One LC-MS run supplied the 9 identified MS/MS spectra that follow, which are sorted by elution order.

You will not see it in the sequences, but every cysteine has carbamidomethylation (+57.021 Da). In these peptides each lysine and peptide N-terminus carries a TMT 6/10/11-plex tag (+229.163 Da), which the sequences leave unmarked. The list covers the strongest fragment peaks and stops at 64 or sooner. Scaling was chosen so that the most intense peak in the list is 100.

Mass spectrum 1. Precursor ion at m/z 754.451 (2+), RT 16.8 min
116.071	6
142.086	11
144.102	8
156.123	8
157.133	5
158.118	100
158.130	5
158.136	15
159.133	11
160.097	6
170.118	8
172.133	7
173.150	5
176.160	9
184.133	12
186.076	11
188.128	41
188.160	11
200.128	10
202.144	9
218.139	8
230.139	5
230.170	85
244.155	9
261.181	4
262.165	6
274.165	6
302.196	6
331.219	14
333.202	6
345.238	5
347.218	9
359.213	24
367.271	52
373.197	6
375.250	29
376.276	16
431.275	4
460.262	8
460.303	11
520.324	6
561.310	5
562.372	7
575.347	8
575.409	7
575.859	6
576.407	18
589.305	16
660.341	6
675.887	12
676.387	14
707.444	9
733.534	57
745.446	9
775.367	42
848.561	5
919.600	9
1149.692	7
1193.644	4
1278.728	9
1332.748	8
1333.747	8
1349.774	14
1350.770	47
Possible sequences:
#1 ETEADKK | very strong, 99%
PTMs: only the fixed ones | Matched intensity: 34% | Backbone bonds with an ion: 6 of 6 | Neutral mass: 1506.887 Da
Peak identities:
116.071	6	?
142.086	11	?
144.102	8	?
156.123	8	?
157.133	5	?
158.118	100	?
158.130	5	?
158.136	15	?
159.133	11	?
160.097	6	?
170.118	8	?
172.133	7	?
173.150	5	?
176.160	9	?
184.133	12	?
186.076	11	?
188.128	41	?
188.160	11	?
200.128	10	?
202.144	9	?
218.139	8	?
230.139	5	?
230.170	85	tag ion
244.155	9	?
261.181	4	?
262.165	6	?
274.165	6	?
302.196	6	?
331.219	14	a_1
333.202	6	?
345.238	5	?
347.218	9	?
359.213	24	b_1
367.271	52	?
373.197	6	?
375.250	29	?
376.276	16	y_1
431.275	4	?
460.262	8	b_2
460.303	11	y_4^2
520.324	6	?
561.310	5	a_3
562.372	7	?
575.347	8	y_6^2
575.409	7	?
575.859	6	?
576.407	18	?
589.305	16	b_3
660.341	6	b_4
675.887	12	?
676.387	14	?
707.444	9	?
733.534	57	y_2
745.446	9	p-H2O^2
775.367	42	b_5
848.561	5	y_3
919.600	9	y_4
1149.692	7	y_6
1193.644	4	?
1278.728	9	?
1332.748	8	?
1333.747	8	?
1349.774	14	?
1350.770	47	?

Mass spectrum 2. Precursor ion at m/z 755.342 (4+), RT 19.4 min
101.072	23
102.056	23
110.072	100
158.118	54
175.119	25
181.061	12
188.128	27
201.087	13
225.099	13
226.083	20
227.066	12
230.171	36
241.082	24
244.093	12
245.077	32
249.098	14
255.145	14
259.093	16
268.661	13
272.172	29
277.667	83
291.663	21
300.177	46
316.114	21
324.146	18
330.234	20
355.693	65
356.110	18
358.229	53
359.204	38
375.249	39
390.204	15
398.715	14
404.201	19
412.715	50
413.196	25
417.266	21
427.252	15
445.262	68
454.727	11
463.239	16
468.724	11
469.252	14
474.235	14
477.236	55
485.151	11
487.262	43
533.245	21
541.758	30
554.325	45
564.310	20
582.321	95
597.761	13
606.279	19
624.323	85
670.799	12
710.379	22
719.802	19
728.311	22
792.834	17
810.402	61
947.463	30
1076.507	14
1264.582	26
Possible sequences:
#1 QSHQNEEEEDEAVSTEHWHQSPR | very strong, 99%
PTMs: only the fixed ones | Matched intensity: 79% | Backbone bonds with an ion: 20 of 22 | Neutral mass: 3017.339 Da
Peak identities:
101.072	23	immonium Q
102.056	23	immonium E
110.072	100	immonium H
158.118	54	?
175.119	25	y_1
181.061	12	?
188.128	27	?
201.087	13	EA internal
225.099	13	SH internal
226.083	20	NE-H2O internal
227.066	12	ED-H2O internal
230.171	36	tag ion
241.082	24	EE-H2O internal
244.093	12	NE internal
245.077	32	ED internal
249.098	14	?
255.145	14	y_2-NH3
259.093	16	EE internal
268.661	13	?
272.172	29	y_2
277.667	83	?
291.663	21	b_3^2
300.177	46	?
316.114	21	DEA internal
324.146	18	HW internal
330.234	20	a_1
355.693	65	b_4^2
356.110	18	?
358.229	53	b_1
359.204	38	y_3
375.249	39	?
390.204	15	?
398.715	14	?
404.201	19	b_5-NH3^2
412.715	50	b_5^2
413.196	25	?
417.266	21	a_2
427.252	15	b_2-H2O
445.262	68	b_2
454.727	11	?
463.239	16	?
468.724	11	b_6-NH3^2
469.252	14	y_4-H2O
474.235	14	y_7^2
477.236	55	b_6^2
485.151	11	?
487.262	43	y_4
533.245	21	b_7-NH3^2
541.758	30	b_7^2
554.325	45	a_3
564.310	20	b_3-H2O
582.321	95	b_3
597.761	13	b_8-NH3^2
606.279	19	b_8^2
624.323	85	y_5
670.799	12	b_9^2
710.379	22	b_4
719.802	19	b_10-NH3^2
728.311	22	b_10^2
792.834	17	b_11^2
810.402	61	y_6
947.463	30	y_7
1076.507	14	y_8
1264.582	26	y_10

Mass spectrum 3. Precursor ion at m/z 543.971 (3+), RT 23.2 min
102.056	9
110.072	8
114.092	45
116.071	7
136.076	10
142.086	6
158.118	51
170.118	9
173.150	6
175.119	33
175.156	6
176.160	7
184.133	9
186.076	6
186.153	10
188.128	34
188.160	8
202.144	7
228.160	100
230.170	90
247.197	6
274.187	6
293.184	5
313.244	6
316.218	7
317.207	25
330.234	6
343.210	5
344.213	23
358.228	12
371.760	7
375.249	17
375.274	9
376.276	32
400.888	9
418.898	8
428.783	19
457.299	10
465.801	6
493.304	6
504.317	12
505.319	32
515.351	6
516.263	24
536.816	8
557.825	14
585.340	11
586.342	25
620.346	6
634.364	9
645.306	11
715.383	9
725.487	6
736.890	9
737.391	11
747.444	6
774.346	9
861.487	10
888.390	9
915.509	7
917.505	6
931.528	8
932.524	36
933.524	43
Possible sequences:
#1 NGDEENPLKR | very strong, 99%
PTMs: only the fixed ones | Matched intensity: 27% | Backbone bonds with an ion: 6 of 9 | Neutral mass: 1628.891 Da
Peak identities:
102.056	9	immonium E
110.072	8	?
114.092	45	?
116.071	7	?
136.076	10	?
142.086	6	?
158.118	51	?
170.118	9	?
173.150	6	?
175.119	33	y_1
175.156	6	?
176.160	7	?
184.133	9	?
186.076	6	?
186.153	10	?
188.128	34	?
188.160	8	?
202.144	7	?
228.160	100	?
230.170	90	tag ion
247.197	6	?
274.187	6	?
293.184	5	?
313.244	6	?
316.218	7	a_1
317.207	25	?
330.234	6	?
343.210	5	?
344.213	23	b_1
358.228	12	?
371.760	7	y_4^2
375.249	17	?
375.274	9	?
376.276	32	?
400.888	9	?
418.898	8	?
428.783	19	y_5^2
457.299	10	?
465.801	6	?
493.304	6	y_6^2
504.317	12	?
505.319	32	?
515.351	6	y_2-NH3
516.263	24	b_3
536.816	8	?
557.825	14	y_7^2
585.340	11	?
586.342	25	?
620.346	6	?
634.364	9	?
645.306	11	b_4
715.383	9	?
725.487	6	y_4-NH3
736.890	9	?
737.391	11	?
747.444	6	?
774.346	9	b_5
861.487	10	?
888.390	9	b_6
915.509	7	?
917.505	6	?
931.528	8	?
932.524	36	?
933.524	43	?

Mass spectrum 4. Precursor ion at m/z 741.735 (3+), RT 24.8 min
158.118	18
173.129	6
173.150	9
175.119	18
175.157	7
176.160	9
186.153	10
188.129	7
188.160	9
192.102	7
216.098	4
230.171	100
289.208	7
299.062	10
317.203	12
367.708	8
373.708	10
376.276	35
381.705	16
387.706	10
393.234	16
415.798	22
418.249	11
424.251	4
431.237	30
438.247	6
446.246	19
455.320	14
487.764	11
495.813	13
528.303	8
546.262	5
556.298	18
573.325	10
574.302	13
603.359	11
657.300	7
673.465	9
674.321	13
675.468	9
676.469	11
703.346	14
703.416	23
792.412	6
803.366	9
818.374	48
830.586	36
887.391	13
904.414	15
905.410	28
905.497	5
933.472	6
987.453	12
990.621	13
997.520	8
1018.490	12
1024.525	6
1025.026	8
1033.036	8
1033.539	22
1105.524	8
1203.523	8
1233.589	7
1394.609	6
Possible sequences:
#1 SEQEDSLSQCPKK | very strong, 99%
PTMs: only the fixed ones | Matched intensity: 54% | Backbone bonds with an ion: 11 of 12 | Neutral mass: 2222.183 Da
Peak identities:
158.118	18	?
173.129	6	?
173.150	9	?
175.119	18	?
175.157	7	?
176.160	9	?
186.153	10	?
188.129	7	?
188.160	9	?
192.102	7	?
216.098	4	SQ internal
230.171	100	tag ion
289.208	7	a_1
299.062	10	?
317.203	12	b_1
367.708	8	?
373.708	10	?
376.276	35	y_1
381.705	16	?
387.706	10	?
393.234	16	?
415.798	22	y_3^2
418.249	11	a_2
424.251	4	?
431.237	30	?
438.247	6	?
446.246	19	b_2
455.320	14	PK internal
487.764	11	?
495.813	13	y_4^2
528.303	8	?
546.262	5	?
556.298	18	b_3-H2O
573.325	10	?
574.302	13	b_3
603.359	11	y_6^2
657.300	7	?
673.465	9	?
674.321	13	?
675.468	9	?
676.469	11	?
703.346	14	b_4
703.416	23	y_8^2
792.412	6	?
803.366	9	?
818.374	48	b_5
830.586	36	y_3
887.391	13	b_6-H2O
904.414	15	?
905.410	28	b_6
905.497	5	?
933.472	6	?
987.453	12	?
990.621	13	y_4
997.520	8	?
1018.490	12	b_7
1024.525	6	?
1025.026	8	?
1033.036	8	?
1033.539	22	?
1105.524	8	b_8
1203.523	8	?
1233.589	7	b_9
1394.609	6	?

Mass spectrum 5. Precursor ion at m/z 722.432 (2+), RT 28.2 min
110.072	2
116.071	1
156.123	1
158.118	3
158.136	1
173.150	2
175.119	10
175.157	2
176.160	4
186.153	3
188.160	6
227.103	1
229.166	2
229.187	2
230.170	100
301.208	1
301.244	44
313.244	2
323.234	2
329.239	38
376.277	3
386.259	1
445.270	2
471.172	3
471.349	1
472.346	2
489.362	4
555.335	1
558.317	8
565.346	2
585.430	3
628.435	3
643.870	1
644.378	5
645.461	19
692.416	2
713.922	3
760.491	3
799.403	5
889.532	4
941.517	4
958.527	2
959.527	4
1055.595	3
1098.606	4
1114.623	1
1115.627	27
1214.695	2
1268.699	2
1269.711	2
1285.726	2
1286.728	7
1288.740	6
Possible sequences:
#1 VPEEDLKR | very strong, 98%
PTMs: only the fixed ones | Matched intensity: 76% | Backbone bonds with an ion: 5 of 7 | Neutral mass: 1442.849 Da
Peak identities:
110.072	2	?
116.071	1	?
156.123	1	?
158.118	3	?
158.136	1	?
173.150	2	?
175.119	10	y_1
175.157	2	?
176.160	4	?
186.153	3	?
188.160	6	?
227.103	1	PE internal
229.166	2	?
229.187	2	?
230.170	100	tag ion
301.208	1	?
301.244	44	a_1
313.244	2	?
323.234	2	?
329.239	38	b_1
376.277	3	?
386.259	1	?
445.270	2	y_5^2
471.172	3	PEED internal
471.349	1	LK internal
472.346	2	?
489.362	4	?
555.335	1	b_3
558.317	8	y_7^2
565.346	2	?
585.430	3	?
628.435	3	y_3-NH3
643.870	1	?
644.378	5	?
645.461	19	y_3
692.416	2	?
713.922	3	p-NH3^2
760.491	3	y_4
799.403	5	b_5
889.532	4	y_5
941.517	4	PEEDLK internal
958.527	2	?
959.527	4	?
1055.595	3	?
1098.606	4	y_7-NH3
1114.623	1	?
1115.627	27	y_7
1214.695	2	?
1268.699	2	?
1269.711	2	?
1285.726	2	?
1286.728	7	?
1288.740	6	?

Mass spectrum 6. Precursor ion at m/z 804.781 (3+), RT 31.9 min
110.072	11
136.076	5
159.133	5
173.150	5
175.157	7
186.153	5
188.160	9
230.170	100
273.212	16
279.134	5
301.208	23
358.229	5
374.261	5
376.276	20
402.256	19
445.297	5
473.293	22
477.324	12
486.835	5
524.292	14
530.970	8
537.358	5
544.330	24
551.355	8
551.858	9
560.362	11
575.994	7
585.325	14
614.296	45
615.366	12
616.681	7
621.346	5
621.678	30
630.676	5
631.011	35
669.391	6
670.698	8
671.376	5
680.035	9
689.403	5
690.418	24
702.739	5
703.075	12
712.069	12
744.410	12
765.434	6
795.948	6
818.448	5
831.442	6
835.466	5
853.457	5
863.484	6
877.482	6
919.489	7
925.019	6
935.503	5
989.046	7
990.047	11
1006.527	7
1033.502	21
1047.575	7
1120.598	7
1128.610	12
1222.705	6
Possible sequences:
#1 ATAAAESSDGSIKKEPY | very strong, 99%
PTMs: only the fixed ones | Matched intensity: 40% | Backbone bonds with an ion: 10 of 16 | Neutral mass: 2411.321 Da
Peak identities:
110.072	11	?
136.076	5	immonium Y
159.133	5	?
173.150	5	?
175.157	7	?
186.153	5	?
188.160	9	?
230.170	100	tag ion
273.212	16	a_1
279.134	5	y_2
301.208	23	b_1
358.229	5	?
374.261	5	a_2
376.276	20	?
402.256	19	b_2
445.297	5	a_3
473.293	22	b_3
477.324	12	?
486.835	5	?
524.292	14	?
530.970	8	?
537.358	5	?
544.330	24	b_4
551.355	8	?
551.858	9	?
560.362	11	?
575.994	7	?
585.325	14	?
614.296	45	?
615.366	12	b_5
616.681	7	?
621.346	5	?
621.678	30	?
630.676	5	?
631.011	35	?
669.391	6	?
670.698	8	?
671.376	5	?
680.035	9	?
689.403	5	?
690.418	24	y_8^2
702.739	5	?
703.075	12	?
712.069	12	?
744.410	12	b_6
765.434	6	y_4
795.948	6	?
818.448	5	?
831.442	6	b_7
835.466	5	?
853.457	5	?
863.484	6	?
877.482	6	?
919.489	7	?
925.019	6	?
935.503	5	?
989.046	7	?
990.047	11	?
1006.527	7	?
1033.502	21	b_9
1047.575	7	?
1120.598	7	?
1128.610	12	?
1222.705	6	?

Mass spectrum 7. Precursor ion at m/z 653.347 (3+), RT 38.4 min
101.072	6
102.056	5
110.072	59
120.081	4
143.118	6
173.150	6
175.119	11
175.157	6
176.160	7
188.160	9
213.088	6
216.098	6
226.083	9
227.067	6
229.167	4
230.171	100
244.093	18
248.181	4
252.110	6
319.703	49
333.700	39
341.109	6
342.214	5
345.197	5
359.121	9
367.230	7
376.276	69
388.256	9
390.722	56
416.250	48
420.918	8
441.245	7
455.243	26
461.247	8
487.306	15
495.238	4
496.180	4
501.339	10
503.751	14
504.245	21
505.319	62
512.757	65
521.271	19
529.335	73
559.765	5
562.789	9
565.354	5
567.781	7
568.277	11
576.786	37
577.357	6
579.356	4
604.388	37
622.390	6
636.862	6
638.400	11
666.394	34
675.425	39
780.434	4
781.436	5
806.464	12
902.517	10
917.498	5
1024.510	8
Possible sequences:
#1 WLHNEDQMAVEK | very strong, 99%
PTMs: only the fixed ones | Matched intensity: 80% | Backbone bonds with an ion: 11 of 11 | Neutral mass: 1957.019 Da
Peak identities:
101.072	6	immonium Q
102.056	5	immonium E
110.072	59	immonium H
120.081	4	?
143.118	6	?
173.150	6	?
175.119	11	?
175.157	6	?
176.160	7	?
188.160	9	?
213.088	6	?
216.098	6	NE-CO internal
226.083	9	NE-H2O internal
227.067	6	?
229.167	4	?
230.171	100	tag ion
244.093	18	NE internal
248.181	4	?
252.110	6	HN internal
319.703	49	?
333.700	39	b_3^2
341.109	6	NED-H2O internal
342.214	5	?
345.197	5	?
359.121	9	NED internal
367.230	7	?
376.276	69	y_1
388.256	9	a_1
390.722	56	b_4^2
416.250	48	b_1
420.918	8	?
441.245	7	?
455.243	26	b_5^2
461.247	8	?
487.306	15	y_2-H2O
495.238	4	?
496.180	4	HNED internal
501.339	10	a_2
503.751	14	b_6-H2O^2
504.245	21	b_6-NH3^2
505.319	62	y_2
512.757	65	b_6^2
521.271	19	?
529.335	73	b_2
559.765	5	?
562.789	9	?
565.354	5	?
567.781	7	b_7-H2O^2
568.277	11	b_7-NH3^2
576.786	37	b_7^2
577.357	6	?
579.356	4	?
604.388	37	y_3
622.390	6	?
636.862	6	?
638.400	11	a_3
666.394	34	b_3
675.425	39	y_4
780.434	4	b_4
781.436	5	?
806.464	12	y_5
902.517	10	?
917.498	5	y_6-NH3
1024.510	8	b_6

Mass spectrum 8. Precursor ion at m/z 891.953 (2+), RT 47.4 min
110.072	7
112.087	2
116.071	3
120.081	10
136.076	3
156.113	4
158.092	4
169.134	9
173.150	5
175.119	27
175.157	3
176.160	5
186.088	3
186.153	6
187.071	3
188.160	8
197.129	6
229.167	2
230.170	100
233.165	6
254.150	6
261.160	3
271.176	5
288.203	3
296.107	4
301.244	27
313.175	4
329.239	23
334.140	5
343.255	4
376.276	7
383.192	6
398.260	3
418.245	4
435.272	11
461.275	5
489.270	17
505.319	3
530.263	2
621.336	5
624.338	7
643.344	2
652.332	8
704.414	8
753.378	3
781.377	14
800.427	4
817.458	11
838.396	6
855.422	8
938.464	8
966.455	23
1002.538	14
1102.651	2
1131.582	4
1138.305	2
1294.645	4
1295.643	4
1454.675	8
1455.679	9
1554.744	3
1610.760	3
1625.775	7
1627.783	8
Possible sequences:
#1 VCYEGQPVGEFIR | very strong, 99%
PTMs: only the fixed ones | Matched intensity: 80% | Backbone bonds with an ion: 10 of 12 | Neutral mass: 1781.891 Da
Peak identities:
110.072	7	?
112.087	2	immonium R-NH3
116.071	3	?
120.081	10	immonium F
136.076	3	immonium Y
156.113	4	?
158.092	4	y_1-NH3
169.134	9	PV-CO internal
173.150	5	?
175.119	27	y_1
175.157	3	?
176.160	5	?
186.088	3	GQ internal
186.153	6	?
187.071	3	EG internal
188.160	8	?
197.129	6	PV internal
229.167	2	?
230.170	100	tag ion
233.165	6	FI-CO internal
254.150	6	PVG internal
261.160	3	FI internal
271.176	5	y_2-NH3
288.203	3	y_2
296.107	4	?
301.244	27	a_1
313.175	4	?
329.239	23	b_1
334.140	5	GEF internal
343.255	4	?
376.276	7	?
383.192	6	PVGE internal
398.260	3	?
418.245	4	y_3-NH3
435.272	11	y_3
461.275	5	a_2
489.270	17	b_2
505.319	3	?
530.263	2	PVGEF internal
621.336	5	y_5
624.338	7	a_3
643.344	2	PVGEFI internal
652.332	8	b_3
704.414	8	?
753.378	3	a_4
781.377	14	b_4
800.427	4	y_7-NH3
817.458	11	y_7
838.396	6	b_5
855.422	8	?
938.464	8	a_6
966.455	23	b_6
1002.538	14	y_9
1102.651	2	?
1131.582	4	y_10
1138.305	2	?
1294.645	4	y_11
1295.643	4	y_11 iso1
1454.675	8	y_12
1455.679	9	y_12 iso1
1554.744	3	?
1610.760	3	?
1625.775	7	?
1627.783	8	?

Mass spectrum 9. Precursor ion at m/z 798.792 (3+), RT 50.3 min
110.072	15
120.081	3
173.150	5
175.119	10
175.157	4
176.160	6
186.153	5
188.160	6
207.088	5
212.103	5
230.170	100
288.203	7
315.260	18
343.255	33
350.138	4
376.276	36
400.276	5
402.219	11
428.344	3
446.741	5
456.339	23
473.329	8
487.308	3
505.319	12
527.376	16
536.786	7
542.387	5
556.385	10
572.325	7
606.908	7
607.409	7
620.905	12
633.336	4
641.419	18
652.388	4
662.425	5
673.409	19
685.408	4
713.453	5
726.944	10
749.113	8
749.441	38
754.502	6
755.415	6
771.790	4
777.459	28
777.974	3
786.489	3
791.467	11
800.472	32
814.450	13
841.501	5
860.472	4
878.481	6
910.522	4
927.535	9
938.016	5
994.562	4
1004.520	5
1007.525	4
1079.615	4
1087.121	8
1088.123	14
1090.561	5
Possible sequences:
#1 LLANLKEM(+15.99)EEPFEK | very strong, 99%
PTMs: oxidation on M8 | Matched intensity: 54% | Backbone bonds with an ion: 13 of 13 | Neutral mass: 2393.354 Da
Peak identities:
110.072	15	?
120.081	3	immonium F
173.150	5	?
175.119	10	?
175.157	4	?
176.160	6	?
186.153	5	?
188.160	6	?
207.088	5	?
212.103	5	?
230.170	100	tag ion
288.203	7	?
315.260	18	a_1
343.255	33	b_1
350.138	4	?
376.276	36	y_1
400.276	5	?
402.219	11	?
428.344	3	a_2
446.741	5	?
456.339	23	b_2
473.329	8	?
487.308	3	y_2-H2O
505.319	12	y_2
527.376	16	b_3
536.786	7	?
542.387	5	?
556.385	10	b_6^2
572.325	7	?
606.908	7	?
607.409	7	?
620.905	12	b_7^2
633.336	4	?
641.419	18	b_4
652.388	4	y_3
662.425	5	?
673.409	19	?
685.408	4	?
713.453	5	?
726.944	10	?
749.113	8	?
749.441	38	y_4
754.502	6	b_5
755.415	6	?
771.790	4	?
777.459	28	p-CH4SO^3
777.974	3	?
786.489	3	?
791.467	11	?
800.472	32	?
814.450	13	?
841.501	5	?
860.472	4	y_5-H2O
878.481	6	y_5
910.522	4	?
927.535	9	?
938.016	5	?
994.562	4	?
1004.520	5	?
1007.525	4	y_6
1079.615	4	?
1087.121	8	?
1088.123	14	?
1090.561	5	y_7-CH4SO

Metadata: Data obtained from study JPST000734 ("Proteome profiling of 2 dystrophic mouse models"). Source organism: Mus musculus. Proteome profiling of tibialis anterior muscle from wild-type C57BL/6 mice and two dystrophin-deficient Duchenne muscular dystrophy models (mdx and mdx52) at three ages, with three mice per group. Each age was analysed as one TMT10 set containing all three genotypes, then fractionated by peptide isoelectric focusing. The sample: strain: C57BL/6 background; material: tibialis anterior muscle; health: mixed: healthy and Duchenne muscular dystrophy models; time: 16 weeks of age; multiplexed genotypes: wild type, mdx, mdx52 (3 mice each); fraction: IEF fraction 62. The proteins had been digested by trypsin. MS/MS on Q Exactive, fragmentation by HCD.